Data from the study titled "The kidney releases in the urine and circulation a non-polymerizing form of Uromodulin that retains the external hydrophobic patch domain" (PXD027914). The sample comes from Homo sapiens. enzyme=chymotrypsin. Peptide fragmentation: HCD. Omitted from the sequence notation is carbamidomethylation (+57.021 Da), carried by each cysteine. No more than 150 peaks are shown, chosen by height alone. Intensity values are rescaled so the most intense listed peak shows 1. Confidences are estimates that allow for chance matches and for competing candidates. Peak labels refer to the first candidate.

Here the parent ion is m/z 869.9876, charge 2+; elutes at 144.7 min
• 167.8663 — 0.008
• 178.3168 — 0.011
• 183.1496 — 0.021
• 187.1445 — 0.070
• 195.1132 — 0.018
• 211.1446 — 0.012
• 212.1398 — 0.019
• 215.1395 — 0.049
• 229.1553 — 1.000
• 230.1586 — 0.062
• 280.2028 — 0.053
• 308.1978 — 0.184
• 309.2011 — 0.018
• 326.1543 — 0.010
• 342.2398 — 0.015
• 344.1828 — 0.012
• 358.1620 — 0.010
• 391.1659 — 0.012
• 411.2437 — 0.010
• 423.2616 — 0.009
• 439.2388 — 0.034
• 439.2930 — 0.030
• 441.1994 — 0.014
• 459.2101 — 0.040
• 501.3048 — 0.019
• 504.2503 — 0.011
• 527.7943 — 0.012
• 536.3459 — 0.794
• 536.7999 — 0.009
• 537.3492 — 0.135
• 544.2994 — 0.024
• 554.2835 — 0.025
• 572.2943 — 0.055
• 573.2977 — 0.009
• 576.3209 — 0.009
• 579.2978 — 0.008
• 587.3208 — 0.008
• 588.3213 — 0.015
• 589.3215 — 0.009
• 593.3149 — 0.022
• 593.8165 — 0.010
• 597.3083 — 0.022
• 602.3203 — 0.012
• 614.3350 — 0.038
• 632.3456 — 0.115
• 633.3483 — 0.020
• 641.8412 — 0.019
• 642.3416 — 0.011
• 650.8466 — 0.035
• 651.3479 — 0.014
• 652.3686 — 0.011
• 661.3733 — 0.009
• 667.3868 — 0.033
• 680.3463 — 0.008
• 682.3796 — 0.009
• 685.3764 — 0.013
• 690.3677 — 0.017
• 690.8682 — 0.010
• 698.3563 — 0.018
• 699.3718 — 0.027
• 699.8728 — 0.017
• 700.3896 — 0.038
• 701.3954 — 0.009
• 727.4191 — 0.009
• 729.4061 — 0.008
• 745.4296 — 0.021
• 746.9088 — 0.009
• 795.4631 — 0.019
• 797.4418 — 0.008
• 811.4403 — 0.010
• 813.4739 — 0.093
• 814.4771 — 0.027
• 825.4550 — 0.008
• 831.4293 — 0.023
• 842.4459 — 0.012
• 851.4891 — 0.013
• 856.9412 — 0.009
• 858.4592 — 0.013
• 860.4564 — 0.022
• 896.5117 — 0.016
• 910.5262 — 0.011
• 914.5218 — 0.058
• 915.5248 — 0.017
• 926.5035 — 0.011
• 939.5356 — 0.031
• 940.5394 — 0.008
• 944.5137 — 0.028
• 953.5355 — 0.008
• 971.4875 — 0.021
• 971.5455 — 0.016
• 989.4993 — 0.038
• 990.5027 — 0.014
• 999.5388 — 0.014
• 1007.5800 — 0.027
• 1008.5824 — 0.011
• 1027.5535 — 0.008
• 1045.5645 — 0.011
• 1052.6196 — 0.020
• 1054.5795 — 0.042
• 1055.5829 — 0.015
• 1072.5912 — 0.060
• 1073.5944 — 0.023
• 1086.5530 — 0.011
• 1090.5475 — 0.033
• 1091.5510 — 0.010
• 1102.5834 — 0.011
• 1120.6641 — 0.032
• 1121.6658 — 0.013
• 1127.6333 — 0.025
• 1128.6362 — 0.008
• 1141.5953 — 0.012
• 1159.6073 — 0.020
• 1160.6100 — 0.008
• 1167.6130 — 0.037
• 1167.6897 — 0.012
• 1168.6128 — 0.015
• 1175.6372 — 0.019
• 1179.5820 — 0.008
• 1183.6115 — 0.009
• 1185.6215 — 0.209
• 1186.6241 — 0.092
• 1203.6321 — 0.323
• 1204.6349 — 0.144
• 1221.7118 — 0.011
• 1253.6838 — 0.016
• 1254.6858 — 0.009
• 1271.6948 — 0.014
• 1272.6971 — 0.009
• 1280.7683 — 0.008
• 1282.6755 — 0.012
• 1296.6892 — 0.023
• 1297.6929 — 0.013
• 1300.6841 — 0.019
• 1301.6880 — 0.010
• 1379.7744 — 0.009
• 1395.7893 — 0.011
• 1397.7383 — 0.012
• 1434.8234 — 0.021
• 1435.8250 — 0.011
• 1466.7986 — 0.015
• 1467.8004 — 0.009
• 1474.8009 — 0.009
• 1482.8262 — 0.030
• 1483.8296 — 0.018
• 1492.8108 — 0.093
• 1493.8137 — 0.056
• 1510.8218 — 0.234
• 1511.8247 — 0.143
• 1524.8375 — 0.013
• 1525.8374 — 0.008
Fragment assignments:
187.1445  a2+
195.1132  internal-PP
211.1446  y2-H2O+
215.1395  b2+
229.1553  y2+
230.1586  y2+ 13C
308.1978  internal-PPL
309.2011  internal-PPL 13C
326.1543  internal-MPP
342.2398  y3+
344.1828  b3+
358.1620  internal-LED
391.1659  internal-TGTM
439.2388  internal-MPPL
439.2930  y4+
441.1994  b4-H2O+
459.2101  b4+
527.7943  b10-H2O++
536.3459  y5+
536.7999  b10++
537.3492  y5+ 13C
544.2994  a5+
554.2835  b5-H2O+
572.2943  b5+
573.2977  b5+ 13C
593.3149  b11-H2O++
593.8165  b11-H2O++ 13C
602.3203  b11++
641.8412  b12-H2O++
642.3416  b12-H2O++ 13C
650.8466  b12++
651.3479  b12++ 13C
667.3868  y6+
682.3796  b6-H2O+
690.3677  b13-H2O++
690.8682  b13-H2O++ 13C
699.3718  b13++
699.8728  b13++ 13C
700.3896  b6+
701.3954  b6+ 13C
746.9088  b14-H2O++
795.4631  b7-H2O+
813.4739  b7+
814.4771  b7+ 13C
825.4550  y8+
896.5117  b8-H2O+
914.5218  b8+
915.5248  b8+ 13C
926.5035  y9+
953.5355  b9-H2O+
971.5455  b9+
1054.5795  b10-H2O+
1055.5829  b10-H2O+ 13C
1072.5912  b10+
1073.5944  b10+ 13C
1167.6897  y11+
1175.6372  a11+
1185.6215  b11-H2O+
1186.6241  b11-H2O+ 13C
1203.6321  b11+
1204.6349  b11+ 13C
1272.6971  a12+
1280.7683  y12+
1282.6755  b12-H2O+
1300.6841  b12+
1301.6880  b12+ 13C
1395.7893  y13+
1397.7383  b13+
1482.8262  a14+
1483.8296  a14+ 13C
1492.8108  b14-H2O+
1493.8137  b14-H2O+ 13C
1510.8218  b14+
1511.8247  b14+ 13C
1524.8375  y14+
1525.8374  y14+ 13C
Sequence: TLEDLKITGTMPPLPL
Reliability: secure, 99%
Molecular formula: C79H135N17O24S
Monoisotopic mass: 1737.9587 Da
Matched intensity: 79%
Bonds covered: 13 of 15
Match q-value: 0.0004
Observed mass: 1737.961 Da